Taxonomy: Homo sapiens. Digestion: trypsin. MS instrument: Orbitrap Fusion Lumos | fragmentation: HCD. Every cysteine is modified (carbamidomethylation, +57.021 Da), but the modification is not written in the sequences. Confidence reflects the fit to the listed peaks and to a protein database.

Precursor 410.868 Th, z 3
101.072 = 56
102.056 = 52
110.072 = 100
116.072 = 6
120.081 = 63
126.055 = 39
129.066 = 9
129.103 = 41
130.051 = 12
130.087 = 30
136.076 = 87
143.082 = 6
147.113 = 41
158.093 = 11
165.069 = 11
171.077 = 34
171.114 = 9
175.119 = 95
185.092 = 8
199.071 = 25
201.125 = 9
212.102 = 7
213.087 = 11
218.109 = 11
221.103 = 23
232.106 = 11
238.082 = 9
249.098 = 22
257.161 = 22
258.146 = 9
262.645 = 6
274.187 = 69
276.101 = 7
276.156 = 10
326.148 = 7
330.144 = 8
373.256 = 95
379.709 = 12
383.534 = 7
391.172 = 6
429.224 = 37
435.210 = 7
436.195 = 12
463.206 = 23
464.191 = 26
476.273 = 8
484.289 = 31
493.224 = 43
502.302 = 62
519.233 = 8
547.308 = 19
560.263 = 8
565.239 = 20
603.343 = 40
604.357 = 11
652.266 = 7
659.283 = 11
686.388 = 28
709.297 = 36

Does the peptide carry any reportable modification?
Yes, the peptide is modified: oxidation on M5.

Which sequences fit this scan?
QSQHM[Oxidation]TEVVR [firm, 99%]

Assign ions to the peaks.
175.119 (y1+) | 274.187 (y2+) | 373.256 (y3+) | 502.302 (y4+) | 603.343 (y5+) | 158.093 (y1-NH3+) | 257.161 (y2-NH3+) | 484.289 (y4-H2O+) | 686.388 (y6-CH4SO+) | 199.071 (b2-NH3+) | 326.148 (b3-H2O+) | 463.206 (b4-H2O+) | 464.191 (b4-NH3+) | 232.106 (b4-H2O++) | 101.072 (a1+) | 102.056 (Imm-E) | 110.072 (Imm-H)

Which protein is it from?
Cellular tumor antigen p53 (TP53, P04637), residues 165 to 174.

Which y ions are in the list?
y1, y2, y3, y4 and y5.